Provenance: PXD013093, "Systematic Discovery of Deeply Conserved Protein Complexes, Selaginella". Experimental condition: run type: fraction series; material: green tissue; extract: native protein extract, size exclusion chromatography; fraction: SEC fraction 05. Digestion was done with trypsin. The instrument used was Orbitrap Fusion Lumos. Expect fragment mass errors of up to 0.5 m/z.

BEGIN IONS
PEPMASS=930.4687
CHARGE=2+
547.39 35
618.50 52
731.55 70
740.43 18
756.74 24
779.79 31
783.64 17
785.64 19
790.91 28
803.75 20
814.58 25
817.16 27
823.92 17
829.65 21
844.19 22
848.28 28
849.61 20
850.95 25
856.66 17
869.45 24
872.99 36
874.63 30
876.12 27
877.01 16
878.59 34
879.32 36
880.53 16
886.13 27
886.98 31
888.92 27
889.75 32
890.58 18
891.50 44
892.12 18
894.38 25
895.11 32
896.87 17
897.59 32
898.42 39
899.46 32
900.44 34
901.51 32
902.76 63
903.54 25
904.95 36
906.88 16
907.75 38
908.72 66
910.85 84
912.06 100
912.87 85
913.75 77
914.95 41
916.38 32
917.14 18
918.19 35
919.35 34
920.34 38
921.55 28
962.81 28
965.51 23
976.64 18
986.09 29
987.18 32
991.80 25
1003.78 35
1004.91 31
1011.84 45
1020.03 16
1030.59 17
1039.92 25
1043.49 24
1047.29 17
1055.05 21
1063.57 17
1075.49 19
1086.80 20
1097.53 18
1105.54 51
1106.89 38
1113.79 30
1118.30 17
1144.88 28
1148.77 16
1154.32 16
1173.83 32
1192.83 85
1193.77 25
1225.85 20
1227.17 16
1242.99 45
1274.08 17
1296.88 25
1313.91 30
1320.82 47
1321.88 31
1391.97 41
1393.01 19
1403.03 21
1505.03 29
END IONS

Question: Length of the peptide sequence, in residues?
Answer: Residue count: 16.

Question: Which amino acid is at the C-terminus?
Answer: R, that is, arginine.

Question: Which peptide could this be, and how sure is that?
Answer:
* NLQLAQSNLM[+15.9949]IAQDER | 99%

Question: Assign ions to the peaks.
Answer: 1192.83: y(10) | 731.55: y(6) | 618.50: y(5) | 1105.54: y(9) | 1320.82: y(11) | 1242.99: b(11) | 1391.97: y(12) | 547.39: y(4) | 878.59: y(7) | 1321.88: y(11) M+1 | 1313.91: b(12) | 1505.03: y(13) | 817.16: y(14) 2+ | 991.80: y(8) | 1296.88: b(12)-NH3 | 1193.77: y(10) M+1 | 869.45: b(8) | 1225.85: b(11)-NH3 | 1393.01: y(12) M+1